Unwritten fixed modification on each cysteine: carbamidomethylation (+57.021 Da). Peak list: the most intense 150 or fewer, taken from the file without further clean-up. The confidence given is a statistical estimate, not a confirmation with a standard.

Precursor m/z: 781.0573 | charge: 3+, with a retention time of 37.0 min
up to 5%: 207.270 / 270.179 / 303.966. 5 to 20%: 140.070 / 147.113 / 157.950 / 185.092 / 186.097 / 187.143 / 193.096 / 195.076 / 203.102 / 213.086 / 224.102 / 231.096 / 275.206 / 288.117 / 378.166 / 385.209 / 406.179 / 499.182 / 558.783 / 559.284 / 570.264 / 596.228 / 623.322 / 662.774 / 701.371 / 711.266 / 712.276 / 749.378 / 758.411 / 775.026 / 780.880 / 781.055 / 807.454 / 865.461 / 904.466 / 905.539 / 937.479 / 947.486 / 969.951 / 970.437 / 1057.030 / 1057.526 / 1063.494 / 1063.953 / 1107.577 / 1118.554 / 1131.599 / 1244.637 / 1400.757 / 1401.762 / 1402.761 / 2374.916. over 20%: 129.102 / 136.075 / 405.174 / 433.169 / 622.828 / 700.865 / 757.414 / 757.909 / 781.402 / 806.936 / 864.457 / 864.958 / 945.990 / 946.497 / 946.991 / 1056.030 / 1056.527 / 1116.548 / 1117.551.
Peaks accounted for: 147.11 (y1), 275.21 (y2), 904.47 (y8), 1116.55 (y10), 558.78 (y10++), 1244.64 (y11), 622.83 (y11++), 700.87 (y13++), 757.41 (y14++), 806.94 (y15++), 864.46 (y16++), 945.99 (y17++), 1056.03 (y19++), 231.10 (b2), 288.12 (b3), 129.10 (y1-H2O), 937.48 (y17-NH3++), 213.09 (b2-H2O), 433.17 (b4-H2O), 596.23 (b5-H2O), 711.27 (b6-H2O), 203.10 (a2), 781.06 (parent+++), 270.18 (VLG internal), 378.17 (YDV internal), 385.21 (DVLG internal), 499.18 (GYYD internal), 136.08 (imm Y), 701.37 (y13++ iso1), 757.91 (y14++ iso1), 758.41 (y14++ iso2), 864.96 (y16++ iso1), 865.46 (y16++ iso2), 946.50 (y17++ iso1), 946.99 (y17++ iso2), 947.49 (y17++ iso3), 1056.53 (y19++ iso1), 1057.03 (y19++ iso2), 1057.53 (y19++ iso3), 1117.55 (y10 iso1), 1118.55 (y10 iso2)
Top hit: ETGYYDVLGVKPDASDNELKK [99%]
Calculated mass: 2340.1485 Da; Precursor error: +0.7 ppm; Source protein: DNaJ domain (Prokaryotic heat shock protein) (dnj-12, O45502); Organism: Caenorhabditis elegans; Residues whose order the peaks leave open: E1-T2, G9-V10, P12-D13, A14-L19

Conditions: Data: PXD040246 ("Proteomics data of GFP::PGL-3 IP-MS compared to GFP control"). Organism of origin: Caenorhabditis elegans. Sample conditions: material: embryos; treatment: heat stress (26 °C); extract: GFP-Trap immunoprecipitation. The proteins were cleaved with trypsin. Mass spectrometer: Orbitrap Exploris 480. Fragmentation method: HCD.